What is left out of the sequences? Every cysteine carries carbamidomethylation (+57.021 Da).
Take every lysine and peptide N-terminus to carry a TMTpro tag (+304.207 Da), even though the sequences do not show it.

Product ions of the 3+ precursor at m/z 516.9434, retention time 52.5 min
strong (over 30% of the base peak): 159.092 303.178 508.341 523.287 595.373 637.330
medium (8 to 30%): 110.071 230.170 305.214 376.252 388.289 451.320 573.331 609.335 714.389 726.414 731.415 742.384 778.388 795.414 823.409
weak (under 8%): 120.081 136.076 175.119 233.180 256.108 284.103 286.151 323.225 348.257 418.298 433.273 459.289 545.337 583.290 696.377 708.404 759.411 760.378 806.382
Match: AM[Oxidation]NWMSGK [99%]
Theoretical neutral mass: 1547.8086 Da; Bonds covered: 7 of 7; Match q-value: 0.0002; Measured neutral mass: 1547.808 Da
Fragment annotation: {"imm. W": 159.092, "cleaved tag": 305.214, "a1": 348.257, "b1": 376.252, "y1": 451.320, "b2-CH4SO": 459.289, "y2": 508.341, "b2": 523.287, "b3-CH4SO": 573.331, "y3": 595.373, "a3": 609.335, "b3": 637.330, "y4-H2O": 708.404, "y4": 726.414, "b4-CH4SO": 759.411, "a4": 795.414, "b4-NH3": 806.382, "b4": 823.409}

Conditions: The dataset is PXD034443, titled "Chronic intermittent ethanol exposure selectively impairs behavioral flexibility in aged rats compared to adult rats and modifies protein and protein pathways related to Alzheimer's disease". The sample under study is from Rattus norvegicus. Conditions of this sample: material: hippocampus; time: young adult (8 weeks old at start); tmt mix: ethanol gavage and water gavage rats; fraction: 14. The sample was digested using trypsin. Mass spectrometer: Q Exactive HF.